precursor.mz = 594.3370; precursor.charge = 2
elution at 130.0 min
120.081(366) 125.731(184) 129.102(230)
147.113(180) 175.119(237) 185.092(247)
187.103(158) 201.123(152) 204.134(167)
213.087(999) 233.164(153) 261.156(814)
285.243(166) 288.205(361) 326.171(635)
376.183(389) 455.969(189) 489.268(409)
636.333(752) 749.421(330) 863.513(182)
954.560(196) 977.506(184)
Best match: IPDIIFIDGGK
Estimated probability: 0.99
Molecular formula: C56H90N12O16; Monoisotopic mass: 1186.6598 Da; Precursor error: -0.3 ppm; From protein: UvrABC system protein C (uvrC, B4EXV4); Species: Proteus mirabilis; Observed mass: 1186.659 Da; Order not shown by the fragments: I1-D3
Ion assignments:
- 213.09: internal-PD
- 261.16: y(3)
- 636.33: y(6)
- 326.17: b(3)
- 489.27: y(5)
- 376.18: y(4)
- 120.08: imm. F
- 749.42: y(7)
- 185.09: internal-PD-28
- 129.10: y(1)-18
- 147.11: y(1)
- 204.13: y(2)

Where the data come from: Species in the dataset: Candida albicans and Proteus mirabilis HI4320. Experimental condition: strain: HI4320; medium: KBM cell culture medium; treatment: none (unconditioned medium); time: 5 h. Protease: trypsin. Instrument = Q Exactive HF.